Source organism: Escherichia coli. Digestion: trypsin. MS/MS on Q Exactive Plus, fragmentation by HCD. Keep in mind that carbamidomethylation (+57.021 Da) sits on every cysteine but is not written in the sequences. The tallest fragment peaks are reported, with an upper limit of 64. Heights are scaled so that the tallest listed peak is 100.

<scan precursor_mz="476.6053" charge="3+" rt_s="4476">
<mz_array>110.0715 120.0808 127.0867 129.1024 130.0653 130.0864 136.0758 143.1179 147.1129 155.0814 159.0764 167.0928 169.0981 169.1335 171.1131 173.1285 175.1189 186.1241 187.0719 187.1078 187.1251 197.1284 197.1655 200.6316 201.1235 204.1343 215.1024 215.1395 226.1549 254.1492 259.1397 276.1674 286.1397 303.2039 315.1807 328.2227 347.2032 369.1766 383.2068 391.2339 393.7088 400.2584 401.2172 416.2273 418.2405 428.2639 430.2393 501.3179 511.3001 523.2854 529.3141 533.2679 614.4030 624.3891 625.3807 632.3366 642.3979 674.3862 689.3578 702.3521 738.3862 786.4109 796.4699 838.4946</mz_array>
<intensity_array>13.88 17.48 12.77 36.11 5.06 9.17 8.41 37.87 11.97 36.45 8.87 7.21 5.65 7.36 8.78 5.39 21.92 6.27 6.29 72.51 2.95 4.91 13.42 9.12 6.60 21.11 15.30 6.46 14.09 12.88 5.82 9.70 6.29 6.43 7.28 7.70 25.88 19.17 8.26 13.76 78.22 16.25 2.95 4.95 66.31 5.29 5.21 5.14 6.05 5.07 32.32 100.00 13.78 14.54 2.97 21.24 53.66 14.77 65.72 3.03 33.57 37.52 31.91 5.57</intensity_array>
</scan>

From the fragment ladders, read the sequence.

Precursor m/z 476.6053 at 3+ works out to 1426.794 Da neutral mass.

Start at 19.018 (water plus a proton) and follow the y series from the C-terminus:
y1 175.1189: +156.1011 = R
y2 276.1674: +101.0485 = T
y3 347.2032: +71.0358 = A
y4 418.2405: +71.0373 = A
y5 533.2679: +115.0274 = D
y6 632.3366: +99.0687 = V
y7 689.3578: +57.0212 = G
y8 786.4109: +97.0531 = P
From the last y ion to the intact peptide (MH+): 641.39 = residues not identified by this step

Reading from the N-terminal end, the b series starts at a proton (1.007):
b2 315.1807: +314.1734 = perhaps K + W (order unknown)
b3 416.2273: +101.0466 = T
b4 529.3141: +113.0868 = L/I
b5 642.3979: +113.0838 = L/I
b7 796.4699: +154.0720 = perhaps G + P (order unknown)

Putting the steps together: {314.1734}TLLPGVDAATR. This is not a full sequence. Each L may be isoleucine.

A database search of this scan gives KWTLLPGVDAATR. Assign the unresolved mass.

Gap 314.1734 -> KW (314.174)
The whole peptide comes to 1426.793 Da, against 1426.794 measured.

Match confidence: 0.99
Matched peaks:
127.09 → internal PG-CO
155.08 → internal PG
159.08 → internal DA-CO
175.12 → y1
187.07 → internal DA
187.11 → internal VD-CO
197.13 → internal TL-H2O
215.10 → internal VD
215.14 → internal TL
254.15 → internal PGV
259.14 → y2-NH3
276.17 → y2
286.14 → internal VDA
315.18 → b2
328.22 → internal TLL
347.20 → y3
369.18 → internal PGVD
393.71 → y8 2+
401.22 → y4-NH3
416.23 → b3
418.24 → y4
501.32 → a4
511.30 → b4-H2O
529.31 → b4
533.27 → y5
614.40 → a5
624.39 → b5-H2O
632.34 → y6
642.40 → b5
689.36 → y7
786.41 → y8
796.47 → b7